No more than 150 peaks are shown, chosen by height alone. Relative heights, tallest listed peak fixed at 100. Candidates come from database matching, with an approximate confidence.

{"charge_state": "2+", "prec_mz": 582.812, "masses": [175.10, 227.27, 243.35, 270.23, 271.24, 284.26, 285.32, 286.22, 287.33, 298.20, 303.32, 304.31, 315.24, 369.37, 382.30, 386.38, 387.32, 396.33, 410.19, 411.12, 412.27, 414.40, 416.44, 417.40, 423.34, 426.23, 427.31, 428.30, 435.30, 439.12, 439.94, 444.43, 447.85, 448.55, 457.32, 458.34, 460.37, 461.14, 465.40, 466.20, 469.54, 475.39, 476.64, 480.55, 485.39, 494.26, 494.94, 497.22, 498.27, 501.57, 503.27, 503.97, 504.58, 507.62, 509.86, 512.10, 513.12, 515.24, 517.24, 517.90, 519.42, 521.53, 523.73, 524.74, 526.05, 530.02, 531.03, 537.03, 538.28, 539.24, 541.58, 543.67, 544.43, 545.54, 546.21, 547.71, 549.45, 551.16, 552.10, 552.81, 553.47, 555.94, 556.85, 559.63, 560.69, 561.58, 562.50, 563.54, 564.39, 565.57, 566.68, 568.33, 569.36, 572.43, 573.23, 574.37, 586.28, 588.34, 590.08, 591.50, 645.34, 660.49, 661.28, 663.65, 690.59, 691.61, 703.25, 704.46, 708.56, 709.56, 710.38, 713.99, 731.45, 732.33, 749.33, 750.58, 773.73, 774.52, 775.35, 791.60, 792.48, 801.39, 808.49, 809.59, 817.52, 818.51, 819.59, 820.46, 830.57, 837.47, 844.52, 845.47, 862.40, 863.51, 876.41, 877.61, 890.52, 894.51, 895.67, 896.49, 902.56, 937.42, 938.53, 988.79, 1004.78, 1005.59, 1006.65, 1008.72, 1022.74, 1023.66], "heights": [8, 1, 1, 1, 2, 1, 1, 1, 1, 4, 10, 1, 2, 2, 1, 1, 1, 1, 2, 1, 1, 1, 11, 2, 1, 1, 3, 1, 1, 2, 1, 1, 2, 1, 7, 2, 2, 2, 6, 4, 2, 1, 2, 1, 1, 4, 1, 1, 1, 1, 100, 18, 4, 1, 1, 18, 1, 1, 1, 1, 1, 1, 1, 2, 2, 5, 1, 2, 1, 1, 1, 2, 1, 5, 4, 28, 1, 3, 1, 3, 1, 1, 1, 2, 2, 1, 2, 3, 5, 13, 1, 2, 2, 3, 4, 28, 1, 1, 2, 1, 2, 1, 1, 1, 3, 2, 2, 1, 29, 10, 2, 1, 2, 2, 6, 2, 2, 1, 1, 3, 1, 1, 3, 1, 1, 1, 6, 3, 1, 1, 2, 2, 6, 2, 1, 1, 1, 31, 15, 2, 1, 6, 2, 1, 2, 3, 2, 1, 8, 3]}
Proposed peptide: AAQE[Carbamidomethyl]EYIKR, 90%
Elemental formula: C50H81N15O17; Calculated monoisotopic mass: 1163.5935 Da; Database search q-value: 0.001; Order not fixed by the main ion series: E5-Y6
Ions assigned: 175.10: y1 | 303.32: y2 | 416.44: y3 | 417.40: y3 iso1 | 457.32: b4 | 458.34: b4 iso1 | 512.10: y7^2 | 547.71: y8^2 | 562.50: y4-NH3 | 690.59: y5-H2O | 708.56: y5 | 709.56: y5 iso1 | 749.33: b6 | 844.52: b7-H2O | 862.40: b7 | 863.51: b7 iso1 | 894.51: y6 | 895.67: y6 iso1 | 1005.59: y7-NH3 | 1022.74: y7 | 1023.66: y7 iso1

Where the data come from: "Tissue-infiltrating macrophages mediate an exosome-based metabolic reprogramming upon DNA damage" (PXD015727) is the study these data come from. Source species: Mus musculus. Experimental condition: run type: fraction series; material: bone marrow-derived macrophage conditioned medium; medium: serum-free medium; time: 24 hours culture; extract: SDS-PAGE gel slices, in-gel trypsin digest. Cleaved with trypsin. Instrument of acquisition: LTQ Orbitrap. MS2 resolution: low (0.5 m/z tolerance).